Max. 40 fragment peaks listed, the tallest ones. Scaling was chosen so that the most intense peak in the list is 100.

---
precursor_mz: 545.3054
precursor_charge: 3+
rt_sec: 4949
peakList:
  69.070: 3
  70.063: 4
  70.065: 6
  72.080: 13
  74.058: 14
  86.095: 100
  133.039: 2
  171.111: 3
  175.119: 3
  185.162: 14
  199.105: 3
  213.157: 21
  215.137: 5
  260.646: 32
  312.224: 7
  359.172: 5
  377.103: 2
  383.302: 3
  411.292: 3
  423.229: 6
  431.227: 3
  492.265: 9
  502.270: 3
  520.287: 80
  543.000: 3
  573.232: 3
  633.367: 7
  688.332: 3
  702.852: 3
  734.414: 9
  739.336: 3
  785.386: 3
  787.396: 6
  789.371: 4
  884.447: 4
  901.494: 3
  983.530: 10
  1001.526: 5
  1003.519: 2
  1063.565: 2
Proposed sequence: VLVVC[Carbamidomethyl]SELTIPTFR
Match probability: 0.99
Precursor error: +2.1 ppm | Explained intensity: 88% | Bonds covered: 10 of 13 | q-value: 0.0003
Fragment matches: [(86.10, "L/I immonium"), (520.29, "y4"), (260.65, "y4^2+"), (213.16, "b2"), (185.16, "a2"), (74.06, "T immonium"), (72.08, "V immonium"), (983.53, "b9-H2O"), (734.41, "y6"), (312.22, "b3"), (633.37, "y5"), (787.40, "b7"), (423.23, "y3"), (70.07, "P immonium"), (215.14, "int. LT"), (1001.53, "b9"), (359.17, "int. VVC[Carbamidomethyl]"), (175.12, "y1"), (502.27, "y4-H2O"), (411.29, "b4"), (171.11, "int. PT-CO"), (702.85, "y12-NH3^2+"), (199.11, "int. PT"), (383.30, "a4"), (1063.57, "y9")]

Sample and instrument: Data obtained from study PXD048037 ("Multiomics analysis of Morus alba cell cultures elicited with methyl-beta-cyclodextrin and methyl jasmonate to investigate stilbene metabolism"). Sample from Morus alba. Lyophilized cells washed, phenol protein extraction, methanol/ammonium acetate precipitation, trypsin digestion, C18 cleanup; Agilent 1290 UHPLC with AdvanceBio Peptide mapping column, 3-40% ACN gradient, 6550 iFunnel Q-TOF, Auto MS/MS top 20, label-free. The sample: material: suspension culture cells; extract: total protein, phenol extraction, tryptic digest. Protease used: trypsin. Instrument and fragmentation method: 6550 iFunnel Q-TOF LC/MS, CID.